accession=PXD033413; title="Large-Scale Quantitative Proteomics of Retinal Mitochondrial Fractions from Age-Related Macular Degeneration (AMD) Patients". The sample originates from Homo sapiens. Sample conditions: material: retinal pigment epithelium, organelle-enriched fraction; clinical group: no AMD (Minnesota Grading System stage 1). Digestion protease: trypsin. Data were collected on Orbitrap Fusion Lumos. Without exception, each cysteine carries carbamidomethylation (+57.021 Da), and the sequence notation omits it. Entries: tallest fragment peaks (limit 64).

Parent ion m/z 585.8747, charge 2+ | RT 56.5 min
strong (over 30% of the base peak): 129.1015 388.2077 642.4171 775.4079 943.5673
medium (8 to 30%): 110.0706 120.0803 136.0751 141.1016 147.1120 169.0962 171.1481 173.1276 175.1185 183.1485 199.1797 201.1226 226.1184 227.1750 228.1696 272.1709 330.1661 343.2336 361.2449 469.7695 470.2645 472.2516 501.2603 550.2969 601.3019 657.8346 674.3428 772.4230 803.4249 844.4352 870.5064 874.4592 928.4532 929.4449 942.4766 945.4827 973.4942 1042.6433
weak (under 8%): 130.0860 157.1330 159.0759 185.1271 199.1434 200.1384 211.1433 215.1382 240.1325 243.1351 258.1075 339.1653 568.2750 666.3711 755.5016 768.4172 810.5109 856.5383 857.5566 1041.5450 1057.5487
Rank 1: KVSTLPAITLK - 99%
Modifications: none
Formula: C54H99N13O15
Calculated mass: 1169.7384 Da
Precursor mass error: -3.0 ppm
Intensity explained: 35%
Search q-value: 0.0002
Organism: Homo sapiens
Cleavage: one end was not made by the enzyme
Stretches of unproven order: P6-I8, T9-L10
Peak labels:
129.1015,y1-H2O
130.0860,y1-NH3
147.1120,y1
211.1433,b2-NH3
228.1696,b2
343.2336,y3-H2O
361.2449,y3
642.4171,y6
755.5016,y7
810.5109,b8
856.5383,y8
943.5673,y9
1042.6433,y10